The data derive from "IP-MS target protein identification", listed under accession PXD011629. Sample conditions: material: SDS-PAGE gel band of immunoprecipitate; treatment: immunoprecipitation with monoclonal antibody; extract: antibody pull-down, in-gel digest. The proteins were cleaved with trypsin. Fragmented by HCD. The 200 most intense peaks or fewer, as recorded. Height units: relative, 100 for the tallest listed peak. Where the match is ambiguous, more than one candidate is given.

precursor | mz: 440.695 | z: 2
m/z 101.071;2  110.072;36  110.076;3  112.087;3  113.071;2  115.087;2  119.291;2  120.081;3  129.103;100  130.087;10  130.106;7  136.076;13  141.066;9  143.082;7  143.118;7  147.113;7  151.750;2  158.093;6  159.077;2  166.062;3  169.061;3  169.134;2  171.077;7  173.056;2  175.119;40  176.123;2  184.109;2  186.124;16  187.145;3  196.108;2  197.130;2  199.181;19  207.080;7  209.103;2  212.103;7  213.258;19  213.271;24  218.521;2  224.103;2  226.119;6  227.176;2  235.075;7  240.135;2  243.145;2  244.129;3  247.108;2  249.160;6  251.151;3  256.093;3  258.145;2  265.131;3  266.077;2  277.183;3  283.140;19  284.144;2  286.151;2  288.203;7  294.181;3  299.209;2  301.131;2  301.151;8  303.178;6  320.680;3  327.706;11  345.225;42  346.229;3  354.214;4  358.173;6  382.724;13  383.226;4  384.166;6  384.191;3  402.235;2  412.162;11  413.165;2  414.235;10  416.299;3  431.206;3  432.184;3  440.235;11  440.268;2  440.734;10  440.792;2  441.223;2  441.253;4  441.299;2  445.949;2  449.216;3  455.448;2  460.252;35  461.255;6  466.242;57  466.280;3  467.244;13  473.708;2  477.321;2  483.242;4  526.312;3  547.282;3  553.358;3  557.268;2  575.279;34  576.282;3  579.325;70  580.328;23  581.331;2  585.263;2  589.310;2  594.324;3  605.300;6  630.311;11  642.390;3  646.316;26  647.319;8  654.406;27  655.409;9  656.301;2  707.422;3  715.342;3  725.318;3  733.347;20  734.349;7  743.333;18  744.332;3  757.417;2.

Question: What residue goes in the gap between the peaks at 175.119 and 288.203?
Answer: The residue mass of leucine or isoleucine (L/I) is 113.084, which matches the gap of 113.084.

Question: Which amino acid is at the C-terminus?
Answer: Arginine (R).

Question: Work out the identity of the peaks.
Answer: imm(R-NH3) (112.087), y1-NH3 (158.093), b2-CH4SO (171.077), y1 (175.119), y1 isotope (176.123), a2 (207.080), b2 (235.075), y2 (288.203), y3 (345.225), y3 isotope (346.229), y7-H2O++ (358.173), p-NH3++ (432.184), y4 (460.252), y4 isotope (461.255), y5-H2O (557.268), y5 (575.279), y5 isotope (576.282), y6 (646.316), y6 isotope (647.319), y7-H2O (715.342), y7 (733.347), y7 isotope (734.349)

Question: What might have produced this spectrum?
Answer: M(+15.99)SADDGIR
Chance of being right: 99%
Also possible: nothing close

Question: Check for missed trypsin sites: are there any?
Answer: No.